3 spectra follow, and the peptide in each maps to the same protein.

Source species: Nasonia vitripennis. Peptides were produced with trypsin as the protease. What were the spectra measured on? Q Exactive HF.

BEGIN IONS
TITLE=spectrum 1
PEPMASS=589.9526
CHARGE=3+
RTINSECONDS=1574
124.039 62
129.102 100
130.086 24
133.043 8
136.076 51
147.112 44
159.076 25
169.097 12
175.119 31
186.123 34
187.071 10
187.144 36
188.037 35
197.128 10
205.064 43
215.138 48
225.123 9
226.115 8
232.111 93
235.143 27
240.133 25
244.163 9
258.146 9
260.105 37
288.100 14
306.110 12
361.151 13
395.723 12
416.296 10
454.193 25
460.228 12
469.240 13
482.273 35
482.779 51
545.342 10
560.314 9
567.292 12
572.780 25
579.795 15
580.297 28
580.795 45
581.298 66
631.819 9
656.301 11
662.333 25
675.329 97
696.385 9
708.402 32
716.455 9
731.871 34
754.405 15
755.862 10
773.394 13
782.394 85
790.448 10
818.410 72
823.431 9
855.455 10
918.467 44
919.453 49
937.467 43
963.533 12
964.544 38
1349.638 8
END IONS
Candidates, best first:
#1 GM[Oxidation]TISEDLDKTEKER [almost certain, 99%]
Matched peaks: 675.329 y11++, 782.394 y13++, 205.064 b2+, 731.871 y12++, 175.119 y1+, 288.100 b3-H2O+, 773.394 y13-H2O++, 306.110 b3+, 567.292 y9++, 395.723 y6++, 790.448 y6+, 631.819 y10++, 1349.638 y11+

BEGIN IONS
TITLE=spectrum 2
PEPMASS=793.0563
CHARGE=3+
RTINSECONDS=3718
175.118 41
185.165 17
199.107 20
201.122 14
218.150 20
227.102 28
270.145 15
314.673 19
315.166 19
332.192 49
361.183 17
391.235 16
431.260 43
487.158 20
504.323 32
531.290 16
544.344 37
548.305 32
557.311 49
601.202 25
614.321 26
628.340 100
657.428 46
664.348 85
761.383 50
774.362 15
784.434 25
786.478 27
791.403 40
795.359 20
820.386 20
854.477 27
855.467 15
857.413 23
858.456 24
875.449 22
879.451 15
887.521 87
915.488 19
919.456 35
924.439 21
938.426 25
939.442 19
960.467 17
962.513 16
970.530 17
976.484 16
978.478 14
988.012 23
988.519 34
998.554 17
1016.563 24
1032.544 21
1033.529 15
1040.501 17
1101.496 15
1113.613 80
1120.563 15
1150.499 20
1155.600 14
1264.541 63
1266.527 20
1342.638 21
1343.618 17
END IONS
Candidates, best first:
#1 KYVLC[Carbamidomethyl]PNC[Carbamidomethyl]DNPETELLVNAK [almost certain, 99%]
Matched peaks: 887.521 y8+, 664.348 b5+, 1113.613 y10+, 1264.541 b10+, 557.311 y10++, 332.192 y3+, 657.428 y6+, 431.260 y4+, 544.344 y5+, 504.323 b4+, 548.305 y10-H2O++, 227.102 internal PE, 786.478 y7+, 601.202 internal PNC[Carbamidomethyl]DN, 1016.563 y9+, 857.413 y15++, 875.449 b7+, 1150.499 b9+, 487.158 internal PNC[Carbamidomethyl]D, 199.107 internal PE-CO, 218.150 y2+, 315.166 y3-NH3+, 998.554 y9-H2O+, 391.235 b3+, 201.122 y2-NH3+

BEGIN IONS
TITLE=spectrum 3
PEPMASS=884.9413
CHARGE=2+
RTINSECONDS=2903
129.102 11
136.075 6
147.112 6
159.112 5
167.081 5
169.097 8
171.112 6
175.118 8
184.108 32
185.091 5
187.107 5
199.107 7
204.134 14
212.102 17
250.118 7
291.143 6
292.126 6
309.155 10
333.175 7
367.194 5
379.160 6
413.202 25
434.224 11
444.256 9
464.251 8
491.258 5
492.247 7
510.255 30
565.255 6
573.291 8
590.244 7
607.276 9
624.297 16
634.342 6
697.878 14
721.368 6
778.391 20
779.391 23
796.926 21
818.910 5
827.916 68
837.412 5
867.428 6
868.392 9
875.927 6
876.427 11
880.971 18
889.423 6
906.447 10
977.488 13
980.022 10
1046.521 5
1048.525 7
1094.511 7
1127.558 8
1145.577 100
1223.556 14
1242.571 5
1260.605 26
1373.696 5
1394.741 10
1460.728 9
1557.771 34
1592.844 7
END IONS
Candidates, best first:
#1 NPPSLDPAAQGSSLTEGK [almost certain, 99%]
Matched peaks: 1145.577 y12+, 827.916 y17++, 1557.771 y16+, 184.108 a2+, 510.255 internal PPSLD, 1260.605 y13+, 413.202 internal PSLD, 779.391 y16++, 778.391 y8+, 212.102 b2+, 624.297 b6+, 204.134 y2+, 977.488 y10+, 876.427 precursor-NH3++, 129.102 y1-H2O+, 434.224 y4+, 906.447 y9+, 309.155 b3+, 607.276 b6-NH3+, 1460.728 y15+, 169.097 internal PA, 1127.558 y12-H2O+, 573.291 y12++, 492.247 b5-NH3+, 333.175 y3+, 292.126 b3-NH3+, 379.160 b4-NH3+, 634.342 y6+, 889.423 y9-NH3+, 721.368 y7+, 147.112 y1+, 875.927 precursor-H2O++, 291.143 b3-H2O+, 1373.696 y14+, 818.910 y17-H2O++, 187.107 y2-NH3+, 491.258 b5-H2O+, 167.081 internal PS-H2O, 185.091 internal PS

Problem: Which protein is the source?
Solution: Eukaryotic translation initiation factor 5 (A0A7M7QHD9).

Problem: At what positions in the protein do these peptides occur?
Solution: KYVLCPNCDNPETELLVNAK (96-115), NPPSLDPAAQGSSLTEGK (145-162), GMTISEDLDKTEKER (234-248).

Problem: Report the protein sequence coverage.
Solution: Residue count: 53 covered of 450 total (12%).